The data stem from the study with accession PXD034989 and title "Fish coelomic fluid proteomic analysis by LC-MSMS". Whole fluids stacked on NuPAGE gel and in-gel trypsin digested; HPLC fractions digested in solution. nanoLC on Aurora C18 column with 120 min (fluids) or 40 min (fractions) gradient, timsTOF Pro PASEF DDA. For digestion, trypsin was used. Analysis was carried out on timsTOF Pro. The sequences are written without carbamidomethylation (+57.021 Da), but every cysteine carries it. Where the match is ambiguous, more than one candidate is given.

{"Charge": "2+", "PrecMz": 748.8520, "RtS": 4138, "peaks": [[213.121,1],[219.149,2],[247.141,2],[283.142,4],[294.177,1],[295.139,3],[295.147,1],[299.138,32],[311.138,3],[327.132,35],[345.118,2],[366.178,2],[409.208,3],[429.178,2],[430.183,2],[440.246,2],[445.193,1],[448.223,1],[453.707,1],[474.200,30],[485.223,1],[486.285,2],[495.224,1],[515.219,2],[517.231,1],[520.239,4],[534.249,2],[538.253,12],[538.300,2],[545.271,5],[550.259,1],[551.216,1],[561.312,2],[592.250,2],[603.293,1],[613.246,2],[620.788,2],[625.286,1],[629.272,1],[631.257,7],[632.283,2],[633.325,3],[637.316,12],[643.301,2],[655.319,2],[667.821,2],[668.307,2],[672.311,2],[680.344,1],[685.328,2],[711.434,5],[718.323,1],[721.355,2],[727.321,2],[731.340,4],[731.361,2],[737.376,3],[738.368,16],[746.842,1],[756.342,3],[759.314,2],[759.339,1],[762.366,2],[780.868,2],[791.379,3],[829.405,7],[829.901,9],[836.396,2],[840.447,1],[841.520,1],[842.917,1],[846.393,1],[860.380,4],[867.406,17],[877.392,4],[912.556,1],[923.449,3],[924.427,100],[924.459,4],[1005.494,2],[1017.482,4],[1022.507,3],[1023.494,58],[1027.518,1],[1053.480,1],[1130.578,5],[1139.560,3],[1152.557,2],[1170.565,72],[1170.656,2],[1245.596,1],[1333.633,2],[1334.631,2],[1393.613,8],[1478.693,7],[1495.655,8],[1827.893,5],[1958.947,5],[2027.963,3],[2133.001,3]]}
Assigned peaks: 294.18 y2+ +FK | 409.21 y3+ +D | 538.25 y4+ +E | 637.32 y5+ +V | 738.37 y6+ +T | 867.41 y7+ +E | 924.43 y8+ +G | 1023.49 y9+ +V | 1170.57 y10+ +F | 1333.63 y11+ +Y | 327.13 b2+ +YY | 474.20 b3+ +F | 759.34 b6+ +VGE | 860.38 b7+ +T | 520.24 y4-H2O+ | 453.71 y8-H2O++ | 1005.49 y9-H2O+ | 1152.56 y10-H2O+ | 299.14 a2+ | 731.34 a6+ | 283.14 int YF-CO | 311.14 int YF | 445.19 int TVED | 1334.63 y11+ isotope
First choice: YYFVGETVEDFK
Estimated confidence: 0.99
Theoretical neutral mass: 1495.6871 Da
Precursor error: +1.6 ppm
Share of listed intensity explained: 68%
Measured neutral mass: 1495.689 Da
Another precursor seems to contribute: ISSMGLPSDLHGIDAAYSFHK/3 at m/z 749.37, with 1245.60 y11+ | 1827.89 y17+ | 1958.95 y18+ | 2133.00 y20+